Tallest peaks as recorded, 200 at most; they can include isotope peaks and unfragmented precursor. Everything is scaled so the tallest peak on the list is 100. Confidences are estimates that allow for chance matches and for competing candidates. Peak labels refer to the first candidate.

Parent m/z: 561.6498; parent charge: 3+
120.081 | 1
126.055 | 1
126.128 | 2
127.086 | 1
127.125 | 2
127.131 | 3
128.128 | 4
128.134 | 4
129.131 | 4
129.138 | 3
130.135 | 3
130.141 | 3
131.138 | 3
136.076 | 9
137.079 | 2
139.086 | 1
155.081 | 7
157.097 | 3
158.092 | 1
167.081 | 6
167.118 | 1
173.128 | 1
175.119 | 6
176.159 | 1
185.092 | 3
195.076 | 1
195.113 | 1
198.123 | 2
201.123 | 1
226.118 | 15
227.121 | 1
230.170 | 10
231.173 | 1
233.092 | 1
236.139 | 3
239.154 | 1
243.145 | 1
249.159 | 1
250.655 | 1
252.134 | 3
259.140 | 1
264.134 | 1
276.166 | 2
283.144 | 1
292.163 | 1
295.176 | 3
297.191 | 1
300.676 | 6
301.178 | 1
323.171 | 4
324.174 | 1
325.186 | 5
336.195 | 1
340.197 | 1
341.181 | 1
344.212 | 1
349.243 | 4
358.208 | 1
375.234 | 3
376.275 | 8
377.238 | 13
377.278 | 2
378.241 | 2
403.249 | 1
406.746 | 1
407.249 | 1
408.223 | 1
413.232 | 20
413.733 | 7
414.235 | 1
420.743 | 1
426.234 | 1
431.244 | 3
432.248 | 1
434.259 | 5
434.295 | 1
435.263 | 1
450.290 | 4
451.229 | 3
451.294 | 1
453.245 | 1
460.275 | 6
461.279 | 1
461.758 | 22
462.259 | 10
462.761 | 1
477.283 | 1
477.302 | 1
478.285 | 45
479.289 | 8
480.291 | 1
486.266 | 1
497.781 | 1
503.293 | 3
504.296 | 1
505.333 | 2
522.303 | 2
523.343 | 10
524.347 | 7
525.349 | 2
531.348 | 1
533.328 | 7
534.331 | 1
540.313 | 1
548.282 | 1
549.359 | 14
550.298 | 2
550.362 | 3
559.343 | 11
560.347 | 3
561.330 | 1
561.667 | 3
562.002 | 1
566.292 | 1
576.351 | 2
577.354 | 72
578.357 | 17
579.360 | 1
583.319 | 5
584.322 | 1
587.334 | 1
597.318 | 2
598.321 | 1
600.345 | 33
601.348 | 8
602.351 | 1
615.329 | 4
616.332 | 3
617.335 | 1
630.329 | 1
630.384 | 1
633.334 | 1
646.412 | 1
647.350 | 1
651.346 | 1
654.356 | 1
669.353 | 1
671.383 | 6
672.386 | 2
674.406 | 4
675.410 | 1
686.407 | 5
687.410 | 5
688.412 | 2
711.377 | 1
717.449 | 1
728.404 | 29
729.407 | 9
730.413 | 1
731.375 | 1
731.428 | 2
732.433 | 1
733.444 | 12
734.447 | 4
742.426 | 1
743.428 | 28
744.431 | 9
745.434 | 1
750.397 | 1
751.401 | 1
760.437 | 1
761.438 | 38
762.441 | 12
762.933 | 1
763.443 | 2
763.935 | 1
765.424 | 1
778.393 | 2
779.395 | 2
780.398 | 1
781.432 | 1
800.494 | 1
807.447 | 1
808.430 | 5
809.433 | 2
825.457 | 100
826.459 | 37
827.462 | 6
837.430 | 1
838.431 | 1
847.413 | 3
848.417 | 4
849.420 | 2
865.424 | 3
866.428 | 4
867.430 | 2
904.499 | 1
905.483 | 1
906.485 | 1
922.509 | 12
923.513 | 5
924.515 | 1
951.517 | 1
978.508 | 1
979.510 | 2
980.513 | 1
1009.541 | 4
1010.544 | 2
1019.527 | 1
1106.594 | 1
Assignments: y1 +R at 175.119, y2 +T at 276.166, y3 +V at 375.234, y4 +Q at 503.293, y5 +P at 600.345, y5++ at 300.676, y6 +A at 671.383, y6++ at 336.195, y7 +G at 728.404, y8 +P at 825.457, y8++ at 413.232, y9 +P at 922.509, y9++ at 461.758, y10 +S at 1009.541, y11 +P at 1106.594, b1 +[+229.1629]-F at 377.238, b2 +T at 478.285, b3 +V at 577.354, b4 +P at 674.406, b5 +S at 761.438, y1-NH3 at 158.092, y2-NH3 at 259.140, y3-NH3 at 358.208, y4-NH3 at 486.266, y4-H2O++ at 243.145, y5-NH3 at 583.319, y5-NH3++ at 292.163, y6-NH3 at 654.356, y7-NH3 at 711.377, y8-H2O at 807.447, y8-NH3 at 808.430, y9-H2O at 904.499, y9-NH3 at 905.483, y9-NH3++ at 453.245, b2-H2O at 460.275, b3-H2O at 559.343, b5-H2O at 743.428, a1 at 349.243, a2 at 450.290, a3 at 549.359, a4 at 646.412, a5 at 733.444, int. PG-CO at 127.086, int. PG at 155.081, int. PS-CO at 157.097, int. PS-H2O at 167.081, int. PP-CO at 167.118, int. TV-CO at 173.128, int. PS at 185.092, int. PP at 195.113, int. PQ-CO at 198.123, int. TV at 201.123, int. PQ at 226.118, int. PPG at 252.134, int. PPGA at 323.171, int. PQV at 325.186, int. PQVT at 426.234, int. PGAPQ at 451.229, int. PPGAPQ at 548.282, int. PGAPQV at 550.298, F immonium at 120.081, intact tag at 230.170, reporter ion at 126.128, reporter ion at 127.125, reporter ion at 127.131, reporter ion at 128.128, reporter ion at 128.134, reporter ion at 129.131, reporter ion at 129.138, reporter ion at 130.135, reporter ion at 130.141, reporter ion at 131.138, int. PQ isotope at 227.121, intact tag isotope at 231.173, y5++ isotope at 301.178, int. PPGA isotope at 324.174, b1 isotope at 378.241, y8++ isotope at 413.733, y8++ 2nd isotope at 414.235, a2 isotope at 451.294, b2-H2O isotope at 461.279, y9++ isotope at 462.259, y9++ 2nd isotope at 462.761, b2 isotope at 479.289, b2 2nd isotope at 480.291, y4 isotope at 504.296, a3 isotope at 550.362, b3-H2O isotope at 560.347, b3 isotope at 578.357, b3 2nd isotope at 579.360, y5-NH3 isotope at 584.322, y5 isotope at 601.348, y5 2nd isotope at 602.351, y6 isotope at 672.386, b4 isotope at 675.410, y7 isotope at 729.407, y7 2nd isotope at 730.413, a5 isotope at 734.447, b5-H2O isotope at 744.431, b5-H2O 2nd isotope at 745.434, b5 isotope at 762.441, b5 2nd isotope at 763.443, y8-NH3 isotope at 809.433, y8 isotope at 826.459, y8 2nd isotope at 827.462, y9-NH3 isotope at 906.485, y9 isotope at 923.513, y9 2nd isotope at 924.515, y10 isotope at 1010.544
Putative IDs:
* [+229.1629]-FTVPSPPGAPQVTR - confident, 99%
Mods: a TMT 6/10/11-plex tag on the N-terminus
Elemental formula: C74[13C]4H124N19[15N]O21
Calculated mass: 1681.9354 Da
Error: -4.7 ppm
Share of listed intensity explained: 82%
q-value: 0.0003
Protein: Bent, isoform F (bt, D1YSG0)
Neutral mass: 1681.928 Da
Order not shown by the fragments: none

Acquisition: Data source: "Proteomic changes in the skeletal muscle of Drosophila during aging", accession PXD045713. The sample comes from Drosophila melanogaster. The sample: run type: fraction series; strain: w1118; material: thorax (skeletal muscle), male; mixed conditions: age 1 week and 8 weeks; fraction: 4. Enzyme used for proteolysis: trypsin. MS instrument: Orbitrap Fusion | fragmentation: HCD.